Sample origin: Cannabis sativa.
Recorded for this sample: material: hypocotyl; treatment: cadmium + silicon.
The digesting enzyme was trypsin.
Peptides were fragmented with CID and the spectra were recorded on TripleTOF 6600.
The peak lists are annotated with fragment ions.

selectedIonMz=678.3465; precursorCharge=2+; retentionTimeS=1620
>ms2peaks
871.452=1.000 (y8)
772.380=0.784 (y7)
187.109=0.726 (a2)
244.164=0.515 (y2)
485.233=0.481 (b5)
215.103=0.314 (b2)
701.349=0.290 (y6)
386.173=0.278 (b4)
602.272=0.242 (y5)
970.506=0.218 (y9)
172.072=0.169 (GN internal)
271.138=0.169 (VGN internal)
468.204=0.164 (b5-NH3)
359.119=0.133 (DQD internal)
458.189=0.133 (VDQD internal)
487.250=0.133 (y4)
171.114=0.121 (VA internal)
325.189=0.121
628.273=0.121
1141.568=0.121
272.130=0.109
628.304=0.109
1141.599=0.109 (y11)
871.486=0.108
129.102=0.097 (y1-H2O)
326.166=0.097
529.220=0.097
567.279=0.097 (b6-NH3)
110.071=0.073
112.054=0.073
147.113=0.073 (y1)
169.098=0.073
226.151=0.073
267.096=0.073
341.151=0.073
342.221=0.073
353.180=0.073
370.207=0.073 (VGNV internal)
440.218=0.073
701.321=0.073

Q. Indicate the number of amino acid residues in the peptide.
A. 13 amino acid residues.

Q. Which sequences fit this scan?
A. DVGNVVAVDQDPK, near certain

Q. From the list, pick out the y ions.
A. y1, y2, y4, y5, y6, y7, y8, y9 and y11.

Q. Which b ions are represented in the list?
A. b2, b4 and b5.

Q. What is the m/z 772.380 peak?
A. m/z 772.380: y7, the last 7 residues (AVDQDPK), charge 1+.